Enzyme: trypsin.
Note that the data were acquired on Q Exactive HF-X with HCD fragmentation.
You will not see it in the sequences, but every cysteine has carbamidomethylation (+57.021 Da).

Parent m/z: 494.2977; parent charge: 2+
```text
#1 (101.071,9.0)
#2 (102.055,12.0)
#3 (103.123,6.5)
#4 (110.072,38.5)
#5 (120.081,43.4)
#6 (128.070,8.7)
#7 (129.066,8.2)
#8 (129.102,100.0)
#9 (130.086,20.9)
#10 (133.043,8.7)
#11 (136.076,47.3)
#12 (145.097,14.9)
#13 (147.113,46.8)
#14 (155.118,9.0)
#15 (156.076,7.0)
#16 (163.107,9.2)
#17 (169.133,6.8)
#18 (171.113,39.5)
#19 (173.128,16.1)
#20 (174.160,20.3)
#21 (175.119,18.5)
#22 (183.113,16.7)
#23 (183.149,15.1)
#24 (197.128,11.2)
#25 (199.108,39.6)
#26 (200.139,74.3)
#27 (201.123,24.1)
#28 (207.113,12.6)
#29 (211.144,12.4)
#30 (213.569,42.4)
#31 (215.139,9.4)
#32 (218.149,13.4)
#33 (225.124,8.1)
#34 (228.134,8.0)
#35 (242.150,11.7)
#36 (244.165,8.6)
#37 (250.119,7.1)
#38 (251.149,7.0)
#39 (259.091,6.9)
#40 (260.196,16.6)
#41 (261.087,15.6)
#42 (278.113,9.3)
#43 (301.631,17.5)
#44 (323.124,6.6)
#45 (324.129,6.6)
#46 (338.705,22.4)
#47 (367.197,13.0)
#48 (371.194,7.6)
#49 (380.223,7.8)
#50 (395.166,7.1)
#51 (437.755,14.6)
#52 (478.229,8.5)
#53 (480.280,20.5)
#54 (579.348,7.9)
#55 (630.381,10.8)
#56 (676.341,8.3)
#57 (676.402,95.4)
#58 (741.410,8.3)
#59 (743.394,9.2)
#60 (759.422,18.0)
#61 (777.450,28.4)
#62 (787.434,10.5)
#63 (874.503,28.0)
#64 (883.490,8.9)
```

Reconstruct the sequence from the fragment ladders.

The precursor's neutral mass is 986.581 Da, given m/z 494.2977 and charge 2+.

Stepping through the y ions from the C-terminus, beginning from water plus a proton (19.018):
y1 147.113: +128.095 = K
y3 367.197: +220.084 = a mass that would fit G + Y
y4 480.280: +113.083 = L/I
y5 579.348: +99.068 = V
y6 676.402: +97.054 = P
y7 777.450: +101.048 = T
y8 874.503: +97.053 = P
Remaining mass between the last y ion and MH+: 113.09 = L/I

What the steps support is LPTPVL[220.084]K; they leave the rest open. Read L as L or I.

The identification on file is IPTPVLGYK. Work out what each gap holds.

- GY: calculated 220.085, observed 220.084
Whole peptide: calculated 986.580 Da, measured 986.581.

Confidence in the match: 0.99
Fragment annotation:
y1-18: 129.102
y1-17: 130.086
imm(Y): 136.076
y1: 147.113
a2: 183.149
b2: 211.144
y6^2: 338.705
y3: 367.197
y7-18^2: 380.223
y8^2: 437.755
y4: 480.280
y5: 579.348
y6: 676.402
y7: 777.450
y8: 874.503